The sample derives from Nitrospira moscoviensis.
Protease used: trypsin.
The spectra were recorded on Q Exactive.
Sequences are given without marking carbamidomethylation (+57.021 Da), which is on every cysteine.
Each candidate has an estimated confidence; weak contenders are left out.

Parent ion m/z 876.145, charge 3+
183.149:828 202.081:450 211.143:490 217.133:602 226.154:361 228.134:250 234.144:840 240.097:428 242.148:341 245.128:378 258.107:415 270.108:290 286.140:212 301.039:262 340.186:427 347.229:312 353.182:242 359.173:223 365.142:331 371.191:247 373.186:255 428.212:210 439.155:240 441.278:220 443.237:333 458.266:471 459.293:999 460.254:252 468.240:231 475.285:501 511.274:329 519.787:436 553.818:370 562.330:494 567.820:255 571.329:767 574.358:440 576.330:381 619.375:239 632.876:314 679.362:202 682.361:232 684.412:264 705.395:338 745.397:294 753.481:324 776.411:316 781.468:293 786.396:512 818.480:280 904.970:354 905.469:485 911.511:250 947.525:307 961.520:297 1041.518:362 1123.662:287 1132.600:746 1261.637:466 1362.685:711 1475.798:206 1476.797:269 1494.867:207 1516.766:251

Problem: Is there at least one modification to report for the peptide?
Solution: No, there is none to report.

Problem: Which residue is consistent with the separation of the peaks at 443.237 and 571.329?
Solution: With a residue mass of 128.095, lysine (K) matches the gap of 128.092.

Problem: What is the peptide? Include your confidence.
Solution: RQSAKPIEQLLTEGQELMVQISK (99%)

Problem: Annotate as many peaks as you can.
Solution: 183.149 int PI-CO | 211.143 int PI | 226.154 int KP | 228.134 int VQ | 234.144 y2 | 240.097 int EQ-H2O | 242.148 int QL | 258.107 int EQ | 340.186 int PIE | 347.229 y3 | 353.182 int IEQ-H2O | 359.173 int MVQ | 371.191 int IEQ | 428.212 int GQEL | 443.237 b4 | 458.266 y4-NH3 | 475.285 y4 | 511.274 b9-NH3++ | 519.787 b9++ | 567.820 b10-NH3++ | 571.329 b5 | 574.358 y5 | 576.330 b10++ | 632.876 b11++ | 705.395 y6 | 781.468 b7 | 818.480 y7 | 904.970 b16++ | 905.469 b16++ isotope | 947.525 y8 | 961.520 b17++ | 1132.600 y10 | 1261.637 y11 | 1362.685 y12 | 1475.798 y13 | 1476.797 b13-H2O

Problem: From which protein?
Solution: Ribonuclease G (rng, A0A0K2G8M1), residues 100 to 122.

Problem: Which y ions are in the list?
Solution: y2, y3, y4, y5, y6, y7, y8, y10, y11, y12 and y13.

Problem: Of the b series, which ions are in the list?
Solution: b4, b5, b7, b9, b10, b11, b16 and b17.